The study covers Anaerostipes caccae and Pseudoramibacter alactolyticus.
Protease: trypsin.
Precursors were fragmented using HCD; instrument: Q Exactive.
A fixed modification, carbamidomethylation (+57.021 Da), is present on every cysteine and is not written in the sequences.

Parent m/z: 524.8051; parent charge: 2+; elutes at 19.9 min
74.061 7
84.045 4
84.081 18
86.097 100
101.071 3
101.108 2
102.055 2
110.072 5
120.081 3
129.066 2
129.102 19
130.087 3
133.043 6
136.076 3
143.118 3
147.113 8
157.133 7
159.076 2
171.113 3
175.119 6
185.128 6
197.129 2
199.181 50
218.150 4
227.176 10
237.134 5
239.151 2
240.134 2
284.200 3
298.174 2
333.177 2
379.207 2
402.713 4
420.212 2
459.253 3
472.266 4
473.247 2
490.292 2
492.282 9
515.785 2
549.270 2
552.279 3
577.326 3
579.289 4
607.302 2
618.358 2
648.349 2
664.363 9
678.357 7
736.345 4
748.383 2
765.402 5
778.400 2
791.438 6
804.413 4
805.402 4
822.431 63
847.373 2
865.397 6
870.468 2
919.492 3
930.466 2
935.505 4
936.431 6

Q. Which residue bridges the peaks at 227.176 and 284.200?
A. The interval measures 57.024 and matches glycine (G), residue mass 57.021.

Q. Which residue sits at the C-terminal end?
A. R (arginine).

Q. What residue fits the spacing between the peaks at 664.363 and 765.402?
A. With a residue mass of 101.048, threonine (T) matches the gap of 101.039.

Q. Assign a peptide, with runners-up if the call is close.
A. LIGTSSTTIR
Conf.: 0.99

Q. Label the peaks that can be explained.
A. 175.119 (y1), 490.292 (y4), 577.326 (y5), 664.363 (y6), 765.402 (y7), 822.431 (y8), 935.505 (y9), 227.176 (b2), 284.200 (b3), 748.383 (y7-NH3), 804.413 (y8-H2O), 805.402 (y8-NH3), 402.713 (y8-H2O²⁺), 459.253 (y9-H2O²⁺), 199.181 (a2), 143.118 (internal IG-CO), 159.076 (internal GT), 171.113 (internal IG), 74.061 (imm(T)), 86.097 (imm(L/I))
Probable second peptide in the scan: LAEEDPTFK (2+, m/z 525.26): 147.113 (y1), 185.128 (b2), 492.282 (y4), 736.345 (y6), 865.397 (y7), 936.431 (y8)